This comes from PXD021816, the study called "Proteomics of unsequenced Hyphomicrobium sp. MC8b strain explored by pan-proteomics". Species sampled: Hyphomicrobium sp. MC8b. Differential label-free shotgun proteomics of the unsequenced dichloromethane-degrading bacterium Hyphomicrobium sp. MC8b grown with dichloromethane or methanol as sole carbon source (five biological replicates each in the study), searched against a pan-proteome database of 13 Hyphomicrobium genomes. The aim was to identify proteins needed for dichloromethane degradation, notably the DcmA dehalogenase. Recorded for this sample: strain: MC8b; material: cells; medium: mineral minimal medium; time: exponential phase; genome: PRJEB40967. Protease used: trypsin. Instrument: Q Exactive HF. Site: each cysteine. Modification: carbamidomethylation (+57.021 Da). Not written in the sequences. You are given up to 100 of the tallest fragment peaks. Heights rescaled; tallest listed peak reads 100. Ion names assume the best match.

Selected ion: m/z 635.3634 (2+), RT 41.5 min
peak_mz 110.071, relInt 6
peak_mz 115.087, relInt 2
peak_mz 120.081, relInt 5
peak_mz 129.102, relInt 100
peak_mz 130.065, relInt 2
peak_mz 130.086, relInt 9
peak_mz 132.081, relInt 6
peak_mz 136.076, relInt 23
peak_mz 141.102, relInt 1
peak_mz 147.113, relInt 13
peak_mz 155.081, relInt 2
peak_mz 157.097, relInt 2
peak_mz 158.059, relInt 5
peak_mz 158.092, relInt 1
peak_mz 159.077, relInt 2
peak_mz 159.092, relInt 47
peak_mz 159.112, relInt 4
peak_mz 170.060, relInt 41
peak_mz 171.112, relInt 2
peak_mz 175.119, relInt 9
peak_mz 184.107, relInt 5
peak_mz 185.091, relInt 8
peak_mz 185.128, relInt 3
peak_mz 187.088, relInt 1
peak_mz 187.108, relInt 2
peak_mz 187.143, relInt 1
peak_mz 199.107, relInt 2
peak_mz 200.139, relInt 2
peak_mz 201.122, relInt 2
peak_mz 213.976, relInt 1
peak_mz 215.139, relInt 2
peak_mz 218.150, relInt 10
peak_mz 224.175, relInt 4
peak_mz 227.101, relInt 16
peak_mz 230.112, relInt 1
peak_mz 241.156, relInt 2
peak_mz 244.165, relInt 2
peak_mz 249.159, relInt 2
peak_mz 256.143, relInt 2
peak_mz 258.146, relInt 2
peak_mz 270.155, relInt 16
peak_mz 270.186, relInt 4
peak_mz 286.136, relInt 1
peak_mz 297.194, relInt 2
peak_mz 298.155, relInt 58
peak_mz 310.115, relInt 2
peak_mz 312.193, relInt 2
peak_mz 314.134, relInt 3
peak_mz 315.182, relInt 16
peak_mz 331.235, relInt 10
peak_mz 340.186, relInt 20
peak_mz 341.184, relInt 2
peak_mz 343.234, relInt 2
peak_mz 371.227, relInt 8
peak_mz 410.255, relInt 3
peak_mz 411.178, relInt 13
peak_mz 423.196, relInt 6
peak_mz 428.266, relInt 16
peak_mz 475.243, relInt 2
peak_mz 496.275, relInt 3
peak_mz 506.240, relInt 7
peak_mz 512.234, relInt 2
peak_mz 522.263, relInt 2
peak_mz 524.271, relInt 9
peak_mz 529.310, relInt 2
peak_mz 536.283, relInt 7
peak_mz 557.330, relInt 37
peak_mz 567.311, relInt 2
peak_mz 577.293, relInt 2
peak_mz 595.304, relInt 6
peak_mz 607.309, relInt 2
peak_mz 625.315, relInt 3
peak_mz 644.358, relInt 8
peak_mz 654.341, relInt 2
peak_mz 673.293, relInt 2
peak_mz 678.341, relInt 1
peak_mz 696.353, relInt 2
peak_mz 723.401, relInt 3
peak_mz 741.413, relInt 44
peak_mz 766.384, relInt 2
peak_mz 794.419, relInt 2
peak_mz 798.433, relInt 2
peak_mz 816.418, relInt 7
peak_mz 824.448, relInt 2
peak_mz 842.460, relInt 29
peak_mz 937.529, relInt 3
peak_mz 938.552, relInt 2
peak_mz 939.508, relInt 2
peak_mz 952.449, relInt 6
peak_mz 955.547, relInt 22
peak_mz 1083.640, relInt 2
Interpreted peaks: {"129.102": "y1-18", "130.086": "y1-17", "147.113": "y1", "157.097": "internal PS-28", "159.092": "immonium W", "171.112": "internal TP-28", "185.091": "internal PS", "185.128": "internal IA", "187.143": "internal IT-28", "199.107": "internal TP", "200.139": "y2-18", "201.122": "y2-17", "215.139": "internal IT", "218.150": "y2", "227.101": "internal PE", "298.155": "b2-17", "312.193": "internal ITP", "314.134": "internal SPE", "315.182": "b2", "331.235": "y3", "340.186": "internal PEI", "343.234": "internal KIT", "410.255": "b3-18", "428.266": "b3", "524.271": "internal PSPEI", "529.310": "b4", "557.330": "y5", "644.358": "y6", "723.401": "y7-18", "741.413": "y7", "824.448": "y8-18", "842.460": "y8", "937.529": "y9-18", "955.547": "y9", "1083.640": "y10"}
ID: WKITPSPEIAK [0.99]
Modified residues: none
Molecular formula: C60H96N14O16
Calculated monoisotopic mass: 1268.7129 Da
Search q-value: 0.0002
Protein: Glycerate 2-kinase (SAMN04488557_0603, A0A1I7MWS1)
Protein positions: 227-237
Order not fixed by the main ion series: P7-E8